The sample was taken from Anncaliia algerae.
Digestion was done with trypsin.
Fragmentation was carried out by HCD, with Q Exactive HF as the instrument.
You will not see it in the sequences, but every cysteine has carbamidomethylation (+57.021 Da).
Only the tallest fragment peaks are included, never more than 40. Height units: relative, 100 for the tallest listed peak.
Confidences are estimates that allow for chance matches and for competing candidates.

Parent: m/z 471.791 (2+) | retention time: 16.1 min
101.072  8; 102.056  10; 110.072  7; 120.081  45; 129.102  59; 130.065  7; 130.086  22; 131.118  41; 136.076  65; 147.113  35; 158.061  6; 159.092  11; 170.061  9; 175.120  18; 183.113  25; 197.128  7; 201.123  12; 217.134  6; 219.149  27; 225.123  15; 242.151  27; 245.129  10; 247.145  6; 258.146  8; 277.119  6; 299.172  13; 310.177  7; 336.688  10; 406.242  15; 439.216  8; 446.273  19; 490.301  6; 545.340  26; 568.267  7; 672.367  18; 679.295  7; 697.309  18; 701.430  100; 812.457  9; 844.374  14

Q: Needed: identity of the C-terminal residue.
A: Arginine (R)

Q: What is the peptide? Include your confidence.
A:
* LQGVVTAVR (99%)

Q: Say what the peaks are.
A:
175.12	y1
446.27	y4
545.34	y5
701.43	y7
242.15	b2
299.17	b3
812.46	y8-NH3
406.24	y8-H2O 2+
225.12	b2-NH3
101.07	imm(Q)

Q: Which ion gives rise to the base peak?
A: m/z 701.430, ion y7, the last 7 residues (GVVTAVR), charge 1+.

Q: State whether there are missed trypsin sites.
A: It has none.

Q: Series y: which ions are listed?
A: y1, y4, y5 and y7.

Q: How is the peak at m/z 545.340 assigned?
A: The signal at m/z 545.340 is annotated y5: the last 5 residues (VTAVR), charge 1+.